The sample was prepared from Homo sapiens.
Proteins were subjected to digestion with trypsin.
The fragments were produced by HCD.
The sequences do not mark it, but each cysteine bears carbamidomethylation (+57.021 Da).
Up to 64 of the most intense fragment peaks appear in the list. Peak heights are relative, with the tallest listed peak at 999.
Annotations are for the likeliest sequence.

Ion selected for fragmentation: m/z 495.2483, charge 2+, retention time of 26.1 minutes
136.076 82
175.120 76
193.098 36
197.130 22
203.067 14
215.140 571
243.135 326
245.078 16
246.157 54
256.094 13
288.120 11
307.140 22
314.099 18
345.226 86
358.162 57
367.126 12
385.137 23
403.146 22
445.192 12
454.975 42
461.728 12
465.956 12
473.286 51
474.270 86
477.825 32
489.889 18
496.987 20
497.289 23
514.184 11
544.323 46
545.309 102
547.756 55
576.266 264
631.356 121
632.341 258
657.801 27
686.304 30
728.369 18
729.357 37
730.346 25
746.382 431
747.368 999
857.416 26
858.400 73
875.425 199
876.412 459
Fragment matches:
175.120	y1
246.157	y2
345.226	y3
474.270	y4
545.309	y5
632.341	y6
747.368	y7
876.412	y8
243.135	b2
358.162	b3
445.192	b4
729.357	y7-H2O
730.346	y7-NH3
858.400	y8-H2O
215.140	a2
203.067	DS internal
245.078	ED internal
288.120	SAQ[+0.9840] internal
403.146	EDSA internal
Call: IEDSAQ[+0.9840]VAR
Estimated confidence: highly likely, 95%
Alternatives: none
Modifications: deamidation on Q6
Chemical formula: C40H68N12O17
Precursor error: -0.5 ppm
Matched intensity: 66%
Backbone bonds with an ion: 8 of 8
From protein: SAM pointed domain-containing Ets transcription factor (SPDEF, O95238)
Measured neutral mass: 988.482 Da
Order taken from the database: none